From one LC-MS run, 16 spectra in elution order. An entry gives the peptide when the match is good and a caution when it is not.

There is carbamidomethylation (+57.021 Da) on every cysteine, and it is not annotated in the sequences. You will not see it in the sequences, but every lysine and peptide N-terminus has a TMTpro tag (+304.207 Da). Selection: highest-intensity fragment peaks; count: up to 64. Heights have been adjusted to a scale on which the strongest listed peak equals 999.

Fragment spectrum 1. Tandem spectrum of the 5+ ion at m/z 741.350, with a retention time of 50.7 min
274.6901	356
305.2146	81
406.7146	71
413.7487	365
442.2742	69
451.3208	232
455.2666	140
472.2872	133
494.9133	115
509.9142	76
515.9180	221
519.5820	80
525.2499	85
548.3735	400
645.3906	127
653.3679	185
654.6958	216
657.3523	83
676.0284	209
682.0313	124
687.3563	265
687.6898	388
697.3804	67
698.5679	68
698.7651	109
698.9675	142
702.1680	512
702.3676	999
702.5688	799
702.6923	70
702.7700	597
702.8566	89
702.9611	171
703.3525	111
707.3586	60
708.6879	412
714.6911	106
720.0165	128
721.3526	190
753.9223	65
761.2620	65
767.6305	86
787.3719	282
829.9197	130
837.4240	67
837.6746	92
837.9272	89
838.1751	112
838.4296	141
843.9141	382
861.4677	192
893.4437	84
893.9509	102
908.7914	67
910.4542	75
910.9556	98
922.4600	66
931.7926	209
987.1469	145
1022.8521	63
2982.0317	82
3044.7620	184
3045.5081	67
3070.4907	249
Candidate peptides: {"HSSEEARPQSCLVGSAIGRPGGEGS[+79.9663]PS[+79.9663]PK": 0.85, "another sequence or form": 0.15}
Matched intensity: 22%
Species: Mus musculus
Peak annotations: 274.69 is y2^2; 305.21 is cleaved tag; 406.71 is y4^2; 442.27 is b1; 451.32 is y1; 525.25 is b11^3; 548.37 is y2; 707.36 is b10^2; 787.37 is b11^2; 838.43 is y14-H3PO4^2; 843.91 is b12^2; 893.44 is b13^2; 893.95 is b13^2+i; 908.79 is b24^3; 910.45 is y16-H3PO4^2; 910.96 is y16-H3PO4^2+i

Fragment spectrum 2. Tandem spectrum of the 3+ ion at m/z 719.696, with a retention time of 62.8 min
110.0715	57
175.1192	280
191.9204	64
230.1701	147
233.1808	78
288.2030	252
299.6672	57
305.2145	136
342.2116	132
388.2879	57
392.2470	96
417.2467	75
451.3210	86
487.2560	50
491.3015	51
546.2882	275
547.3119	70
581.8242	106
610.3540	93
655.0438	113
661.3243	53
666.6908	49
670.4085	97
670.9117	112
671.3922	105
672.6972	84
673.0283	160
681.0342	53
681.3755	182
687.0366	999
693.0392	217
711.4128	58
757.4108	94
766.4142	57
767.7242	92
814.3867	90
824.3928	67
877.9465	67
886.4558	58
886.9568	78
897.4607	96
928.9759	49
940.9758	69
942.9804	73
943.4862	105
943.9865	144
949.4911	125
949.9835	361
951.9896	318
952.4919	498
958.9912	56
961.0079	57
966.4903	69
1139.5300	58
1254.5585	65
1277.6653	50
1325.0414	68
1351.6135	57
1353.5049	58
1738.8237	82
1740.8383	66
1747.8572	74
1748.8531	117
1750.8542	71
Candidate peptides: {"SFAATDS[+79.9663]KDEELR": 0.99}
Matched intensity: 37%
Species: Mus musculus
Peak annotations: 175.12 is y1; 288.20 is y2; 305.21 is cleaved tag; 392.25 is b1; 417.25 is y3; 546.29 is y4; 547.31 is y6^2; 581.82 is y7-H3PO4^2; 610.35 is b3; 687.04 is p-H3PO4^3; 757.41 is b9-H3PO4^2; 886.46 is b11-H3PO4^2; 886.96 is b11-H3PO4^2+i; 897.46 is b6; 966.49 is b7-H3PO4; 1277.67 is y8-H3PO4; 1740.84 is b10

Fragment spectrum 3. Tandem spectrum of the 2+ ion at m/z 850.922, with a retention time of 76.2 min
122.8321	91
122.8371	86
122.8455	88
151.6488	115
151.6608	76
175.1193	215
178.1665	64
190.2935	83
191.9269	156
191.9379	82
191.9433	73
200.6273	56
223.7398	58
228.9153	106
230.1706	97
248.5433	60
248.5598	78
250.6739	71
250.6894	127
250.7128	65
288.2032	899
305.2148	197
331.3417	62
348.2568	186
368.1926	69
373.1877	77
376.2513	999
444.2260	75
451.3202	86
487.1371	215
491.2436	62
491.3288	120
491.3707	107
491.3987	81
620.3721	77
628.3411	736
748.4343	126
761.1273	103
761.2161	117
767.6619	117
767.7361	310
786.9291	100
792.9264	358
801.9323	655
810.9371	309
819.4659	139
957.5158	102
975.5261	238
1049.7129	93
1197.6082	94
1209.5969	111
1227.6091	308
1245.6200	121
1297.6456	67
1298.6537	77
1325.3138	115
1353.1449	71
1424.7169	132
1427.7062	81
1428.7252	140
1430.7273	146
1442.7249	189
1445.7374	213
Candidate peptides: {"APFQASS[+79.9663]PQDLR": 0.90, "APFQAS[+79.9663]SPQDLR": 0.10}
Matched intensity: 47%
Species: Mus musculus
Peak annotations (top candidate): 175.12 is y1; 288.20 is y2; 305.21 is cleaved tag; 348.26 is a1; 373.19 is PFQ internal; 376.25 is b1; 444.23 is PFQA internal; 620.37 is b3; 628.34 is y5; 748.43 is b4; 801.93 is p-H3PO4^2; 819.47 is b5; 975.53 is b7-H3PO4; 1227.61 is y11-H3PO4

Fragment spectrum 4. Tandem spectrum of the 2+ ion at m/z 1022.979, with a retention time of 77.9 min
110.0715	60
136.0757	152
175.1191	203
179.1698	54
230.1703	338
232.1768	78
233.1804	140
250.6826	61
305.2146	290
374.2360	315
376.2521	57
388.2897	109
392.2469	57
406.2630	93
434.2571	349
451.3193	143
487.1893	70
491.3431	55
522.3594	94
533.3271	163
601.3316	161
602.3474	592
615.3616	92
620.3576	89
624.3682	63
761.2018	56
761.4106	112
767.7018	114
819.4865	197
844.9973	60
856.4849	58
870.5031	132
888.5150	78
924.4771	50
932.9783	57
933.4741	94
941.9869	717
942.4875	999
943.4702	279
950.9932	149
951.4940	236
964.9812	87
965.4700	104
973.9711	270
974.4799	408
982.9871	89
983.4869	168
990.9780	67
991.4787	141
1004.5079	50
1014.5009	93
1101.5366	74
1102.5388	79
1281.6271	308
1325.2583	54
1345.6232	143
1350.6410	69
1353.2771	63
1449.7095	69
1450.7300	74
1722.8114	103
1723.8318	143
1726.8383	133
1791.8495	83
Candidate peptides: {"EVS[+79.9663]PM[+15.9949]SAPNMPSIER": 0.98}
Matched intensity: 31%
Species: Mus musculus
Peak annotations: 175.12 is y1; 305.21 is cleaved tag; 406.26 is a1; 434.26 is b1; 533.33 is b2; 601.33 is y5; 602.35 is b3-H3PO4; 933.47 is b6-H3PO4; 943.47 is y8; 990.98 is p-CH4SO^2; 991.48 is p-CH4SO^2+i; 1004.51 is b7-H3PO4; 1014.50 is y9; 1101.54 is y10; 1102.54 is y10+i; 1281.63 is y12-CH4SO; 1345.62 is y12

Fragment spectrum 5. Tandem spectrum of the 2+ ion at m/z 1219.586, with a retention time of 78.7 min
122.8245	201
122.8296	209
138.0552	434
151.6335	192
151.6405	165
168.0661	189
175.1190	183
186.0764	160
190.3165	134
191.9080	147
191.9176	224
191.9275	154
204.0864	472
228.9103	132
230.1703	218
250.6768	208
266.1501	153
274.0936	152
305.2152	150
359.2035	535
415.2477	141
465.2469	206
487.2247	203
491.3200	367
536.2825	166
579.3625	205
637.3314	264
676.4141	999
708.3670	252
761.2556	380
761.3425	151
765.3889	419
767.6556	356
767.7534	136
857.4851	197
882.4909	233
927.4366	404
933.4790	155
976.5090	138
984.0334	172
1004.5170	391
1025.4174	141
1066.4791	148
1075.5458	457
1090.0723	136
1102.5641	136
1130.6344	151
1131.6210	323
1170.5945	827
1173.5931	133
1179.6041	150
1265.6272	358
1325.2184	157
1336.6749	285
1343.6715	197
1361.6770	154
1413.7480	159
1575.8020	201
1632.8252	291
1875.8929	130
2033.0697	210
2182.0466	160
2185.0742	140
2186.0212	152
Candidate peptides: {"CATAGPAAAPAAVPCELS[+79.9663]PSR": 0.99}
Matched intensity: 38%
Species: Mus musculus
Peak annotations: 175.12 is y1; 305.22 is cleaved tag; 359.20 is y3; 465.25 is b1; 536.28 is b2; 637.33 is b3; 708.37 is b4; 765.39 is b5; 927.44 is y8-H3PO4; 933.48 is b7; 1004.52 is b8; 1025.42 is y8; 1075.55 is b9; 1170.59 is p-H3PO4^2; 1265.63 is y12-H3PO4; 1336.67 is y13-H3PO4; 1413.75 is b13; 1575.80 is y16-H3PO4; 1632.83 is y17-H3PO4

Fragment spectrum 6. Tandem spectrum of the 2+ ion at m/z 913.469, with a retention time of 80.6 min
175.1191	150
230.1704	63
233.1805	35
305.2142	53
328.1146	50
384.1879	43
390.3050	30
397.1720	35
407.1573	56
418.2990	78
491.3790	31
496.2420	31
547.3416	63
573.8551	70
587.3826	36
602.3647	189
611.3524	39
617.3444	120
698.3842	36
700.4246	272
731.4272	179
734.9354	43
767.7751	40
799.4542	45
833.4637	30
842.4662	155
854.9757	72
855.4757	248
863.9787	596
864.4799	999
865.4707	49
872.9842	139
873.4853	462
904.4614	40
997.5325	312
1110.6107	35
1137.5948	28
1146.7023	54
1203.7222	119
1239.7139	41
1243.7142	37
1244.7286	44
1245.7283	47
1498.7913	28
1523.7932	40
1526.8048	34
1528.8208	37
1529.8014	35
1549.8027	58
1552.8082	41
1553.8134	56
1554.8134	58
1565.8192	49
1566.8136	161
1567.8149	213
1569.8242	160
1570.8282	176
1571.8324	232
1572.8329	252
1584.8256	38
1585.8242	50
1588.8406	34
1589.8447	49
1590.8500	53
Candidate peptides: {"LETT[+79.9663]PTTSPLPER": 0.80, "LET[+79.9663]TPTTSPLPER": 0.15}
Species: Mus musculus
Peak annotations (top candidate): 175.12 is y1; 305.21 is cleaved tag; 384.19 is y3-NH3; 390.31 is a1; 418.30 is b1; 547.34 is b2; 611.35 is y5; 698.38 is y6; 731.43 is b4-H3PO4; 864.48 is p-H3PO4^2; 904.46 is p-H2O^2; 997.53 is y9

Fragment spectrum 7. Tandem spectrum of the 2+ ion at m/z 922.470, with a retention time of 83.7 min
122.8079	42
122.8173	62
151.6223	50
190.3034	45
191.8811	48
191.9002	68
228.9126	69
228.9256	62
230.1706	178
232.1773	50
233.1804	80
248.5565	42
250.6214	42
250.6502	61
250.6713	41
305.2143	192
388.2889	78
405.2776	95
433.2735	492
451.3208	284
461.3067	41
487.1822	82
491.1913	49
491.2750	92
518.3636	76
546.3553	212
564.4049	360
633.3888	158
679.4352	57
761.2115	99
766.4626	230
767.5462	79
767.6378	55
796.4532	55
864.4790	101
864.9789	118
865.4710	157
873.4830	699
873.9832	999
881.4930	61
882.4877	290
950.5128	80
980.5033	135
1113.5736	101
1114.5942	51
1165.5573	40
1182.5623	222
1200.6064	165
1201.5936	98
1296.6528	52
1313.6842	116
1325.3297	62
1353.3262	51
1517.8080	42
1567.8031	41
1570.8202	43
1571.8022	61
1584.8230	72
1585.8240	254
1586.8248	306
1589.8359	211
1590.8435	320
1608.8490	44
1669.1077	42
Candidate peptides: {"QLSYS[+79.9663]DSDLK": 0.99}
Matched intensity: 56%
Species: Mus musculus
Peak annotations: 305.21 is cleaved tag; 405.28 is a1; 433.27 is b1; 451.32 is y1; 518.36 is a2; 546.36 is b2; 564.40 is y2; 633.39 is b3; 679.44 is y3; 766.46 is y4; 796.45 is b4; 865.47 is b5-H3PO4; 873.48 is p-H3PO4^2; 873.98 is p-H3PO4^2+i; 881.49 is y5; 950.51 is y6-H3PO4; 980.50 is b6-H3PO4; 1113.57 is y7-H3PO4; 1182.56 is b8-H3PO4; 1200.61 is y8-H3PO4; 1313.68 is y9-H3PO4

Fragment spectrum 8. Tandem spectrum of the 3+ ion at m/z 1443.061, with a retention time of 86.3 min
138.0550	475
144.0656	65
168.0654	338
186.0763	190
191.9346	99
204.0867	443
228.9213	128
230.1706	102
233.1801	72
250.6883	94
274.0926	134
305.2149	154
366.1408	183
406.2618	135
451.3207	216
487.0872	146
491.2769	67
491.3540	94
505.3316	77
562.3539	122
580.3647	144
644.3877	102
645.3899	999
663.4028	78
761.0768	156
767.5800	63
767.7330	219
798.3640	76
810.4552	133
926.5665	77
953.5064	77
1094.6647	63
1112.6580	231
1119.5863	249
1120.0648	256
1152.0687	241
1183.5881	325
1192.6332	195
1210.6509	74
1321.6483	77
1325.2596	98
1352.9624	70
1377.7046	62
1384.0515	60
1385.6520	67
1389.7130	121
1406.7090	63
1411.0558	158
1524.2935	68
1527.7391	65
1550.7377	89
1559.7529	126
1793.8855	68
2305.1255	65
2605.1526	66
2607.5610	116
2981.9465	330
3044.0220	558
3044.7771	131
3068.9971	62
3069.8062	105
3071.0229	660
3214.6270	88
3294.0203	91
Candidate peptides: {"TVGT[+79.9663]PIASVPGSTNTGTVPGSEKDSDPM[+15.9949]ETEEK": 0.90}
Matched intensity: 37%
Species: Mus musculus
Peak annotations: 305.21 is cleaved tag; 406.26 is b1; 451.32 is y1; 505.33 is b2; 562.35 is b3; 580.36 is y2; 645.39 is b4-H3PO4; 810.46 is y4; 926.57 is b7-H3PO4; 953.51 is b6; 1112.66 is b9-H3PO4; 1119.59 is y7-CH4SO; 1120.06 is y15-CH4SO^2; 1152.07 is y15^2; 1183.59 is y7; 1192.63 is b9-H2O; 1210.65 is b9; 1321.65 is y9-CH4SO; 1385.65 is y9; 1550.74 is y24-NH3^2

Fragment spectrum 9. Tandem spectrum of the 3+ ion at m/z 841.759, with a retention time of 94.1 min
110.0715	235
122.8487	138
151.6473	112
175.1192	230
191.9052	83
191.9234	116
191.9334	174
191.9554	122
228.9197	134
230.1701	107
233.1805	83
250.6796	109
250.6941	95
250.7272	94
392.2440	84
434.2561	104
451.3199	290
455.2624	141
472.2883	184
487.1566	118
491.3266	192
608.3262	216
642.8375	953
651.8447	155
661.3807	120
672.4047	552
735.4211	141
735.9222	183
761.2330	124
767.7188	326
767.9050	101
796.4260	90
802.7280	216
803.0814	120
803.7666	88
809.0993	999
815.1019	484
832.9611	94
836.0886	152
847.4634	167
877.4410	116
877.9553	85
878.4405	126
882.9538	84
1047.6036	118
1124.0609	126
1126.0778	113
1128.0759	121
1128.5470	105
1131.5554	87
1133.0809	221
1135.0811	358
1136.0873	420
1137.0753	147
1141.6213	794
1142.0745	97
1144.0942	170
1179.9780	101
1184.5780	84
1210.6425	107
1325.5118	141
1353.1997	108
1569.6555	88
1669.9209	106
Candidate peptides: {"EVQWPRDS[+79.9663]PSAVDTVPLSR": 0.99}
Matched intensity: 42%
Species: Mus musculus
Peak annotations: 175.12 is y1; 434.26 is b1; 455.26 is y4-NH3; 472.29 is y4; 608.33 is b7^2; 642.84 is b8-H3PO4^2; 661.38 is b3; 672.40 is y6; 809.10 is p-H3PO4^3; 836.09 is p-NH3^3; 847.46 is b4; 877.44 is b13-H3PO4^2; 882.95 is y16-H3PO4^2; 1126.08 is b18-H3PO4^2; 1131.56 is b17^2; 1141.62 is y11; 1210.64 is y12-H3PO4

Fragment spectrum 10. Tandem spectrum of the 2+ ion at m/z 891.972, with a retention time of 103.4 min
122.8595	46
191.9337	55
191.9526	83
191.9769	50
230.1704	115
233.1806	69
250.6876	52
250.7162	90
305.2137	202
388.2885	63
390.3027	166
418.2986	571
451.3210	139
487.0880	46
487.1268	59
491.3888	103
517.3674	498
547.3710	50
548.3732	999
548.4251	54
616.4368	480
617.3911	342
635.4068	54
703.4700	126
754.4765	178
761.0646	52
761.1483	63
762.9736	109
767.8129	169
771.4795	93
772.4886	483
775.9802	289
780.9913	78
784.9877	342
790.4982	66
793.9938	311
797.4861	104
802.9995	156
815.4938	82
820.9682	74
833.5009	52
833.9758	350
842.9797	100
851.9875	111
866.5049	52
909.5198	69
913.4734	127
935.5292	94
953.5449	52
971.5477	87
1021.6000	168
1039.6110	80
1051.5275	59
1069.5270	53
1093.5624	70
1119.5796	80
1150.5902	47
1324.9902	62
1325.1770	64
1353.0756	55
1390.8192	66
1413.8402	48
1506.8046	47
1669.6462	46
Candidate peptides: {"LVVSS[+79.9663]PTS[+79.9663]PK": 0.75, "LVVSS[+79.9663]PT[+79.9663]SPK": 0.25}
Species: Mus musculus
Peak annotations (top candidate): 305.21 is cleaved tag; 390.30 is a1; 418.30 is b1; 451.32 is y1; 517.37 is b2; 548.37 is y2; 616.44 is b3; 617.39 is y3-H3PO4; 703.47 is b4; 772.49 is b5-H3PO4; 815.49 is y5-H3PO4; 842.98 is p-H3PO4^2; 913.47 is y5; 1069.53 is y7-H3PO4

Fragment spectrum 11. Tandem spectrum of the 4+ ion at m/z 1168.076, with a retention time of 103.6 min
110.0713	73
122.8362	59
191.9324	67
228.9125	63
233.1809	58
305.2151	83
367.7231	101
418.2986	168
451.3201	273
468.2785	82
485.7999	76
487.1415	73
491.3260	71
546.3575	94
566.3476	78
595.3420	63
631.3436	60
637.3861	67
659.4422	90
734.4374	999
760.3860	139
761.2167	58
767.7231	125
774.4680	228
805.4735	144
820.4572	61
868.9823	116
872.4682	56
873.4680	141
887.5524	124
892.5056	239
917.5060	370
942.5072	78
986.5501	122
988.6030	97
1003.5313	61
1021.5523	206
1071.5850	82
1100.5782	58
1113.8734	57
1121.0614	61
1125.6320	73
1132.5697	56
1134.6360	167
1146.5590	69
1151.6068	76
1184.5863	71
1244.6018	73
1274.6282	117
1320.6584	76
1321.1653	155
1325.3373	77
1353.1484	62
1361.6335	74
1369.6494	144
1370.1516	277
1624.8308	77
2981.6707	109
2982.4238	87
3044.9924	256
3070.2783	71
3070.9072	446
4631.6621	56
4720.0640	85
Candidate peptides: {"IGALDLTNSSSSSSPTTTTHS[+79.9663]PAAS[+79.9663]PPPHTAVLESAPADK": 0.50, "IGALDLTNSSSSSSPTTTT[+79.9663]HSPAAS[+79.9663]PPPHTAVLESAPADK": 0.05, "IGALDLTNSSSSSSPT[+79.9663]TTTHSPAAS[+79.9663]PPPHTAVLESAPADK": 0.05, "another sequence or form": 0.40}
Peak annotations (top candidate): 110.07 is H immonium; 305.22 is cleaved tag; 367.72 is y4^2; 418.30 is b1; 451.32 is y1; 546.36 is b3; 566.35 is y2; 637.39 is y3; 659.44 is b4; 734.44 is y4; 774.47 is b5; 805.47 is y5; 820.46 is y13^2; 868.98 is y14^2; 887.55 is b6; 892.51 is y6; 917.51 is y15^2; 988.60 is b7; 1003.53 is y7-H2O; 1021.55 is y7; 1071.59 is y19-H3PO4^2; 1134.64 is y8; 1369.65 is b25-H3PO4^2; 1370.15 is b25-H3PO4^2+i; 1624.83 is b14

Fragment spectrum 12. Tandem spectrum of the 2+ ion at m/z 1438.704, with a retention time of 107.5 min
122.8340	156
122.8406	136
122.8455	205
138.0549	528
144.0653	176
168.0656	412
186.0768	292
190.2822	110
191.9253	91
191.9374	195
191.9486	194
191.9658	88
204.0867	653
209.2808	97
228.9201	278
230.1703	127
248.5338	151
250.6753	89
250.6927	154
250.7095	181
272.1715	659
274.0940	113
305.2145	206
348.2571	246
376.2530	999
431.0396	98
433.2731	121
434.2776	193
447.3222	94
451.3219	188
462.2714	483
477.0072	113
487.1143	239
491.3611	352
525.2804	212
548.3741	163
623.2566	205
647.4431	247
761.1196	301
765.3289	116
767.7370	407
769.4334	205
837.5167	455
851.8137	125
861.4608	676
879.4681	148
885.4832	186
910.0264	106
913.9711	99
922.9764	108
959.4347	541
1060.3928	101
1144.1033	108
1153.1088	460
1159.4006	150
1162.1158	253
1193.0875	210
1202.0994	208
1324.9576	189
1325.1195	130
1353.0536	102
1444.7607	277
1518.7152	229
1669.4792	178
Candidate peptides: {"APPGPLPPAASPGPPAAS[+79.9663]PPAAPSS[+79.9663]PR": 0.60, "APPGPLPPAAS[+79.9663]PGPPAASPPAAPSS[+79.9663]PR": 0.25, "another sequence or form": 0.15}
Species: Mus musculus
Peak annotations (top candidate): 272.17 is y2; 305.21 is cleaved tag; 348.26 is a1; 376.25 is b1; 462.27 is PPGPL internal; 525.28 is y5-H3PO4; 623.26 is y5; 765.33 is y7; 837.52 is b6; 861.46 is y9-H3PO4; 959.43 is y9; 1202.10 is y26-H3PO4^2; 1518.72 is y16-H3PO4

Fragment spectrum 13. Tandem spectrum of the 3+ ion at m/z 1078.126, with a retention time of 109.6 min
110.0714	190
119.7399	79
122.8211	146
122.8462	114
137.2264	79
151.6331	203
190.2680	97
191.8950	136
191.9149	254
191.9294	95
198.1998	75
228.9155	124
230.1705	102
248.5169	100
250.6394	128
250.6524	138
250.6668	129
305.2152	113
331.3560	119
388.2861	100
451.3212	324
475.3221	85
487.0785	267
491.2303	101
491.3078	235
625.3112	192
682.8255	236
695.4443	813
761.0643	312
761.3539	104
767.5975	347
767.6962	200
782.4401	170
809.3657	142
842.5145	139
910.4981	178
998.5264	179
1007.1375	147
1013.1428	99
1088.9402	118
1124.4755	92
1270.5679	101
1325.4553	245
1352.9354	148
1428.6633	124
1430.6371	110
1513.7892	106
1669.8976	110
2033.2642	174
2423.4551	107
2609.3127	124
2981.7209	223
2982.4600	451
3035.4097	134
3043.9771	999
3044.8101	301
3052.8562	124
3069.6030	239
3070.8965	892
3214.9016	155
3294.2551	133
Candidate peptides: {"AVSGYQSHDDSSDNS[+79.9663]ECS[+79.9663]FPFK": 0.20, "AVSGYQSHDDSS[+79.9663]DNSECS[+79.9663]FPFK": 0.15, "AVSGYQSHDDSS[+79.9663]DNS[+79.9663]ECSFPFK": 0.15, "AVSGYQSHDDS[+79.9663]SDNSECS[+79.9663]FPFK": 0.15, "another sequence or form": 0.35}
Peak annotations (top candidate): 110.07 is H immonium; 305.22 is cleaved tag; 451.32 is y1; 475.32 is b2; 625.31 is b9^2; 682.83 is b10^2; 695.44 is y3; 782.44 is b5; 842.51 is y4; 910.50 is b6

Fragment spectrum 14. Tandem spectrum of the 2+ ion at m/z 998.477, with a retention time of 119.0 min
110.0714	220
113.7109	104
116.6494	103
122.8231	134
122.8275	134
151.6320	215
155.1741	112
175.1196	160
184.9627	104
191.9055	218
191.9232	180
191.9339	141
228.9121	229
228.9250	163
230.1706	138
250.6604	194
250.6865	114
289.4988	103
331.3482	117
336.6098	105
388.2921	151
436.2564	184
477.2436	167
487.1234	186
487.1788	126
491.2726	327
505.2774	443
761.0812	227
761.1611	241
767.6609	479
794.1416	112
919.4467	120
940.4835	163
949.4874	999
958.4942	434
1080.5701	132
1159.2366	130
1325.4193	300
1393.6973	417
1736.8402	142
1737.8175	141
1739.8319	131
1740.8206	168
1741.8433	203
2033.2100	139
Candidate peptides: {"MS[+79.9663]PSETLFLESTNR": 0.90}
Matched intensity: 28%
Species: Mus musculus
Peak annotations: 175.12 is y1; 436.26 is b1; 477.24 is y4; 505.28 is b2-H3PO4; 919.45 is b6-H3PO4; 949.49 is p-H3PO4^2; 1080.57 is y9; 1393.70 is y12

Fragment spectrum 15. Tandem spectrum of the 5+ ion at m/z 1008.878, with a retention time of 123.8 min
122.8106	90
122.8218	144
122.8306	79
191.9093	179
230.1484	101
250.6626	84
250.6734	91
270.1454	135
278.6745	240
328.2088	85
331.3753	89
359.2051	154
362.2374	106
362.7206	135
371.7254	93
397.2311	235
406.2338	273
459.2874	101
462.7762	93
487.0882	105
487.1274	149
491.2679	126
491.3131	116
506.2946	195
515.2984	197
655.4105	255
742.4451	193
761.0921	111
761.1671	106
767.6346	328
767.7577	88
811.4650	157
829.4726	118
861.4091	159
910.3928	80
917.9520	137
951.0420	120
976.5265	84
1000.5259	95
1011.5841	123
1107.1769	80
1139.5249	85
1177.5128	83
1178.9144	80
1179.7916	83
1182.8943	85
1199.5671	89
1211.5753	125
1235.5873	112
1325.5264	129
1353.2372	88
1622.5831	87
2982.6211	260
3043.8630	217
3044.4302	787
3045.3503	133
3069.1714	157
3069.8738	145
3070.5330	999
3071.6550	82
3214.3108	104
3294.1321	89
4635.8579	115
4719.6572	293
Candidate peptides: unassigned

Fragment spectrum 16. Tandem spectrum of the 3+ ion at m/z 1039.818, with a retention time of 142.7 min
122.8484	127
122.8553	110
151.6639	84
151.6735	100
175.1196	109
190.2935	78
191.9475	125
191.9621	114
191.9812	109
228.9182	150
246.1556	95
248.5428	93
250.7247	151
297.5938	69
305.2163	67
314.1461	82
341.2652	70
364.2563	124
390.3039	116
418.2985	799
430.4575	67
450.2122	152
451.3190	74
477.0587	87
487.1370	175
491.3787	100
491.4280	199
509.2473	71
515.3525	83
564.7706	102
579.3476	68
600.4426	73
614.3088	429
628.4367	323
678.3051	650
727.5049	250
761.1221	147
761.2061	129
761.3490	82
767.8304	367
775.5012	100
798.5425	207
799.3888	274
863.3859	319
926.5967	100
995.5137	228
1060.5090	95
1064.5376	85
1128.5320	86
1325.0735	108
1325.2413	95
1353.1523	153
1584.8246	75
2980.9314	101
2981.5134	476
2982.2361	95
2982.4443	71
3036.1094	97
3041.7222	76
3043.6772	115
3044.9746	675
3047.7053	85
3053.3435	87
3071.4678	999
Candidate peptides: {"IPIVAQNSEEES[+79.9663]PLS[+79.9663]PVGQPMGM[+15.9949]AR": 0.55, "IPIVAQNS[+79.9663]EEESPLS[+79.9663]PVGQPMGM[+15.9949]AR": 0.40}
Species: Mus musculus
Peak annotations (top candidate): 175.12 is y1; 246.16 is y2; 305.22 is cleaved tag; 314.15 is AQN internal; 390.30 is a1; 418.30 is b1; 450.21 is y4; 515.35 is b2; 564.77 is y11-H3PO4^2; 600.44 is a3; 614.31 is y6-CH4SO; 628.44 is b3; 678.31 is y6; 727.50 is b4; 798.54 is b5; 799.39 is y8-CH4SO; 863.39 is y8; 926.60 is b6; 995.51 is y10-CH4SO; 1128.53 is y11-H3PO4

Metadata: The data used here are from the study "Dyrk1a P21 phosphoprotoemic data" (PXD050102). Sample source (organism): Mus musculus. Experimental condition: material: whole brain; time: postnatal day 21; extract: phosphopeptide immunoaffinity enrichment. enzyme=trypsin. Mass spectrometer Orbitrap Fusion, fragmentation HCD.